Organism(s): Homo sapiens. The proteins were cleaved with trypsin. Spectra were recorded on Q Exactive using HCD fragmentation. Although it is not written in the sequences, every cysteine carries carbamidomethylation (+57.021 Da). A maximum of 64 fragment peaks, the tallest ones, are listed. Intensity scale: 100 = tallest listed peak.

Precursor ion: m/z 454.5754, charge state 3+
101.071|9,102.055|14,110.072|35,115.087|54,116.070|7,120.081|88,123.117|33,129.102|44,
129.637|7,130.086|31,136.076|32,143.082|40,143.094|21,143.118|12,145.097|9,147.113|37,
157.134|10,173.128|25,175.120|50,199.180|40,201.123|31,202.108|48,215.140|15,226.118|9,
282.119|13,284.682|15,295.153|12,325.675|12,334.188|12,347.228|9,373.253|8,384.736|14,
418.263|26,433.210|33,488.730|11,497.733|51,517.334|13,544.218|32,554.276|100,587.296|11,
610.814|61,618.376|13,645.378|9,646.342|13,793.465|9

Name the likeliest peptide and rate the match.
SGHFDVTTVASIK (confident)

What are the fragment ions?
immonium H 110.07; immonium F 120.08; y1-18 129.10; y1-17 130.09; y1 147.11; y4-17^2+ 201.12; b3 282.12; y3 347.23; y4 418.26; y5 517.33; b5 544.22; y6 618.38

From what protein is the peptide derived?
Disks large homolog 5 (DLG5, Q8TDM6), residues 1795 to 1807.

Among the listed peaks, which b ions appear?
b3 and b5.

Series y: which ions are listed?
y1, y3, y4, y5 and y6.

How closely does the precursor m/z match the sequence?
The calculated m/z equals 454.5735; accordingly, the error equals +4.2 ppm.